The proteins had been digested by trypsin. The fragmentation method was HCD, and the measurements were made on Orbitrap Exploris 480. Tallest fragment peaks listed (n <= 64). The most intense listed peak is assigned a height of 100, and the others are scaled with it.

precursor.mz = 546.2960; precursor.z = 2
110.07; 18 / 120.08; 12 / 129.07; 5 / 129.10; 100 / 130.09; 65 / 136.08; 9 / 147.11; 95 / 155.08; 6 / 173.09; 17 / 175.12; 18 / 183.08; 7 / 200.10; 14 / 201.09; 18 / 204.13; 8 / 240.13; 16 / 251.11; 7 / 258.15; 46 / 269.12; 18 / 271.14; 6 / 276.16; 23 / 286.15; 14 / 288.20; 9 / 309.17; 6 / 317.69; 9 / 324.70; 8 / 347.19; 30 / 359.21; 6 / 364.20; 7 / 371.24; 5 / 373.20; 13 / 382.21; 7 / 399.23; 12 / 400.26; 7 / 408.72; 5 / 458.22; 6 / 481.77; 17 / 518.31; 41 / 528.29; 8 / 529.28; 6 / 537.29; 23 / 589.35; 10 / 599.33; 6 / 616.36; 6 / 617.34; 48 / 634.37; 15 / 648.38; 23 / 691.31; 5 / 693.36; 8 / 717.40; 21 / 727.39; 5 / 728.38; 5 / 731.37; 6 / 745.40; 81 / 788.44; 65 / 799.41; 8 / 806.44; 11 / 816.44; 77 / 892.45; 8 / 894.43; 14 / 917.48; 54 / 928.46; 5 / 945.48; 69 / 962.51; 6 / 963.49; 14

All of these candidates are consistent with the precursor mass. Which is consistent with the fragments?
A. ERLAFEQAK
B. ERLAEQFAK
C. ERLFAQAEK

ERLFAQAEK, labeled C. Matched b and y ions by option: 9 for A, 8 for B and 15 for C.

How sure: 0.99
Peaks accounted for: imm F 120.08; y1-H2O 129.10; y1-NH3 130.09; y1 147.11; int AE-CO 173.09; int AE-H2O 183.08; int AQ 200.10; int AE 201.09; y2-H2O 258.15; b2-NH3 269.12; int AQA 271.14; y2 276.16; b2 286.15; b5(2+) 309.17; y3 347.19; b6-H2O(2+) 364.20; a3 371.24; b6(2+) 373.20; b3-NH3 382.21; b3 399.23; b7(2+) 408.72; y4-NH3 458.22; y8(2+) 481.77; b4-NH3 529.28; prec-H2O(2+) 537.29; a5 589.35; b5-H2O 599.33; b5 617.34; y6 693.36; a6 717.40; b6-H2O 727.39; b6-NH3 728.38; b6 745.40; a7 788.44; b7-NH3 799.41; y7 806.44; b7 816.44; a8 917.48; b8-NH3 928.46; b8 945.48